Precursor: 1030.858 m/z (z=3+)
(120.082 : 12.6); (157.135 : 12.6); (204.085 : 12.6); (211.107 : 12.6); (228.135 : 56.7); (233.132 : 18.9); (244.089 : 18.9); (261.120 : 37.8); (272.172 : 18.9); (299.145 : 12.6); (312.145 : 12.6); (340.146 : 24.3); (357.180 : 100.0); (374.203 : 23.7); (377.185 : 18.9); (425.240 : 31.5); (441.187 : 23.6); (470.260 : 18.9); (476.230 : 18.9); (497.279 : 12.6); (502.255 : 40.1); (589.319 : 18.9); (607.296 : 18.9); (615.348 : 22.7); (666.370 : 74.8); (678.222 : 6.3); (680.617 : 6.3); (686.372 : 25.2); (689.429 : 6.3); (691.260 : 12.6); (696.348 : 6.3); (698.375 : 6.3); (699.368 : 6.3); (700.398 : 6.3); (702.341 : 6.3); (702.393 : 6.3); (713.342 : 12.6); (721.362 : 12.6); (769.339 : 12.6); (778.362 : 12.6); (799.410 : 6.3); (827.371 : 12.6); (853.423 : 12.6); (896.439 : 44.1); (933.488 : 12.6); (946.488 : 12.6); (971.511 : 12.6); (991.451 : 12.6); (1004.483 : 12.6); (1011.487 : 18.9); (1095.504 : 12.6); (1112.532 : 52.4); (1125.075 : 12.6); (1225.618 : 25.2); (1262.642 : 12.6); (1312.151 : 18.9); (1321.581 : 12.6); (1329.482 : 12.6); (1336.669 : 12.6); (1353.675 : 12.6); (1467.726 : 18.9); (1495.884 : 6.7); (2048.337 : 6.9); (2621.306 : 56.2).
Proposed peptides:
1. LNELPYLQIASFAYNQITDTEGISHPR [90%]
Mods: none | Elemental formula: C139H212N36O44 | Calculated mass: 3089.5458 Da | Measured neutral mass: 3089.552 Da | Stretches of unproven order: L1-N2, Y6-Q8, I9-Y14, D19-E21, G22-H25, P26-R27
Explained peaks: 120.082 = imm. F, 211.107 = b2-NH3, 228.135 = b2, 272.172 = y2, 340.146 = b3-NH3, 357.180 = b3, 377.185 = ASFA internal, 470.260 = b4, 615.348 = PYLQI internal, 666.370 = y6, 713.342 = b6-NH3, 971.511 = b8, 1011.487 = y9, 1095.504 = y10-NH3, 1112.532 = y10, 1225.618 = y11, 1262.642 = y22 2+, 1336.669 = y12-NH3, 1353.675 = y12, 1467.726 = y13, 2621.306 = y23

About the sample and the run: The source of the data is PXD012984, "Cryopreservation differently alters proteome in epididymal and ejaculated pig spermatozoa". Species: Sus scrofa domesticus. Sample conditions: material: spermatozoa. The proteins underwent trypsin digestion. Spectra from TripleTOF 5600.